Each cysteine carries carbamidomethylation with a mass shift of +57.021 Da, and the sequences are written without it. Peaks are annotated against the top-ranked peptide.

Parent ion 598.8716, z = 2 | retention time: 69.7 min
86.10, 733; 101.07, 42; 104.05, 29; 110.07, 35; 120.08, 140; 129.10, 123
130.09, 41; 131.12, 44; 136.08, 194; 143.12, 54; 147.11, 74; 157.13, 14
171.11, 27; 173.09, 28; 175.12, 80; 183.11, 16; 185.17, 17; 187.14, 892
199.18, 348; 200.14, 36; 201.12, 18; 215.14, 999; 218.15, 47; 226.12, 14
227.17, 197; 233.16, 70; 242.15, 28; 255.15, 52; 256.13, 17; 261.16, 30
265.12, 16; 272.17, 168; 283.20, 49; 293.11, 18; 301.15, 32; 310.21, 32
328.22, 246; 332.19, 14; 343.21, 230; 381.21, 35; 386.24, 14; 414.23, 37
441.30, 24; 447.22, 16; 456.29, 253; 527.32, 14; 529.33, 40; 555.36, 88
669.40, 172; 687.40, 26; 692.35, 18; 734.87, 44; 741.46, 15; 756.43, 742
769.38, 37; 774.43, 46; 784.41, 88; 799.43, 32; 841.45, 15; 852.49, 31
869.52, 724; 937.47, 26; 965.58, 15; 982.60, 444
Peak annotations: 175.12 y1 | 272.17 y2 | 343.21 y3 | 456.29 y4 | 555.36 y5 | 669.40 y6 | 756.43 y7 | 869.52 y8 | 982.60 y9 | 215.14 b2 | 328.22 b3 | 441.30 b4 | 255.15 y2-NH3 | 852.49 y8-NH3 | 965.58 y9-NH3 | 310.21 b3-H2O | 187.14 a2 | 183.11 LS-H2O internal | 199.18 LI-CO internal | 201.12 LS internal | 227.17 LI internal | 301.15 SNV internal | 414.23 LSNV internal | 86.10 imm(L/I)
Match: TLILSNVIAPR
Chance of being right: 99%
PTMs: none
Calculated mass: 1195.7289 Da
Precursor error: -0.2 ppm
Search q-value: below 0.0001
Stretches of unproven order: T1-L2

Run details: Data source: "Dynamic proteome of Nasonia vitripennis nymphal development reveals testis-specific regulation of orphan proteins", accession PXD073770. Taxon: Nasonia vitripennis. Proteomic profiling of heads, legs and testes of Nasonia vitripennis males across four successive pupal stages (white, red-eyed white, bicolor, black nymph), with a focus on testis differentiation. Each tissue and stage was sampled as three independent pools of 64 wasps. The proteins had been digested by trypsin. Analysis was carried out on Q Exactive HF.